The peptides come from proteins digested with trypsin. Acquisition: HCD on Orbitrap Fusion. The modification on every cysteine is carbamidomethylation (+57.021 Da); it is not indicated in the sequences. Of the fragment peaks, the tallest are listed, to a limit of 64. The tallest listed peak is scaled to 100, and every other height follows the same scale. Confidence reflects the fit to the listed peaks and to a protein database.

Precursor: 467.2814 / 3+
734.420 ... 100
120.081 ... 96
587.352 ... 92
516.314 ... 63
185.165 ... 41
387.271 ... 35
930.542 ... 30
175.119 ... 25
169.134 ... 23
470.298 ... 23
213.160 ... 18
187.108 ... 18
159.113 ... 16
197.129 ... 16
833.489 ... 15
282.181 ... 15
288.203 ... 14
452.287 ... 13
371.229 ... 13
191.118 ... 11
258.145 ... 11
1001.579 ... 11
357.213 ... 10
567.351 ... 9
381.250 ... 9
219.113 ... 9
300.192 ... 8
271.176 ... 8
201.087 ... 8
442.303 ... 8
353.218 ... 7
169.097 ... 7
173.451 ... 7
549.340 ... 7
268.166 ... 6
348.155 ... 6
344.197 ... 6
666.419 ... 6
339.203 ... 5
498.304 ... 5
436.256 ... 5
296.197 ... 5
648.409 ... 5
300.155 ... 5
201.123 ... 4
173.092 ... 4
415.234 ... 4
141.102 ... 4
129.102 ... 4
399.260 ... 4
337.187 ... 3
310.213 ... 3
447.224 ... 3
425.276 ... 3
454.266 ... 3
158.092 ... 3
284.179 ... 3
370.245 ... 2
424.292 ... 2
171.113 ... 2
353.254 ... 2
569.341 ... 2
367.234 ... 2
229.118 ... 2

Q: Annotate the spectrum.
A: y6 734.420, immonium F 120.081, y5 587.352, y4 516.314, a2 185.165, y3 387.271, y8 930.542, y1 175.119, internal PV-28 169.134, b5 470.298, b2 213.160, internal SV 187.108, internal SV-28 159.113, internal PV 197.129, y7 833.489, b3-18 282.181, y2 288.203, b5-18 452.287, internal LSVA 371.229, internal FA-28 191.118, internal SVA 258.145, y9 1001.579, b6 567.351, b4-18 381.250, internal FA 219.113, b3 300.192, y2-17 271.176, internal AE 201.087, a5 442.303, internal AP 169.097, b6-18 549.340, internal VAP 268.166, internal FAE 348.155, internal PVF 344.197, b7 666.419, y4-18 498.304, b7-18 648.409, internal AEV 300.155, internal LS 201.123, internal AE-28 173.092, internal APVF 415.234, internal AP-28 141.102, b4 399.260, internal VFAE 447.224, y1-17 158.092, y3-17 370.245, internal VA 171.113, y5-18 569.341, internal VAPV 367.234, internal EV 229.118

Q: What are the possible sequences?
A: VLSVAPVFAEVIR
P(correct): 0.99
Not ruled out: none close

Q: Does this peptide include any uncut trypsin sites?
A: None.

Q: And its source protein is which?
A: Ribose-phosphate pyrophosphokinase (prs, A0AA86AJZ7, Sulfurospirillum multivorans), residues 284 to 296.

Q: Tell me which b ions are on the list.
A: b2, b3, b4, b5, b6 and b7.